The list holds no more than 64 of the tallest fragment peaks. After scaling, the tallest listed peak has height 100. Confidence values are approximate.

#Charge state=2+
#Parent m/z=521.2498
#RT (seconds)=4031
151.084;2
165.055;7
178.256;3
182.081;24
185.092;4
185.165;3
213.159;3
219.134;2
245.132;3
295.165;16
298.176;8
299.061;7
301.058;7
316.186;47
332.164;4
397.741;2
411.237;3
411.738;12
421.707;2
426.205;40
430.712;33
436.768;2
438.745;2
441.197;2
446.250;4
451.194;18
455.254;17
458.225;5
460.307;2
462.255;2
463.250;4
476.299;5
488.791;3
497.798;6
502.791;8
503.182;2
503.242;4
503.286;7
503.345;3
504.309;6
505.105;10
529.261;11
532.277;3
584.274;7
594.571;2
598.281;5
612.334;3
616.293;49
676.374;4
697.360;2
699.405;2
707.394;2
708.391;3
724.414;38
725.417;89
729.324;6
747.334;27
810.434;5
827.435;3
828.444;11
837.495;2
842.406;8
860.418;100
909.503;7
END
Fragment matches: 182.081 [y1], 245.132 [internal ML], 295.165 [y2], 332.164 [internal SML], 426.205 [y3], 441.197 [b4-NH3], 458.225 [b4], 529.261 [b5], 584.274 [y5], 598.281 [b6-H2O], 616.293 [b6], 697.360 [y6], 729.324 [b7-H2O], 747.334 [b7], 842.406 [b8-H2O], 860.418 [b8]
Interpretation: QSEIASMLY
Confidence in the match: confident
Modified residues: none
Elemental formula: C45H72N10O16S
Calculated mass: 1040.4848 Da
Mass error: +0.2 ppm
Backbone bonds with an ion: 6 of 8
Source protein: KN motif and ankyrin repeat domain-containing protein 2 (KANK2, Q63ZY3)
Position in protein: 818-826
Neutral mass: 1040.485 Da
Order taken from the database: Q1-E3

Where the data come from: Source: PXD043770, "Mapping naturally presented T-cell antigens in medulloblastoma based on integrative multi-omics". The origin of the sample is Homo sapiens. Experimental condition: material: brain tumor tissue; clinical group: medulloblastoma; extract: HLA class I immunoprecipitation (W6/32). Note that the peptides were measured with no protease digestion. Setup: Orbitrap Fusion Lumos, CID.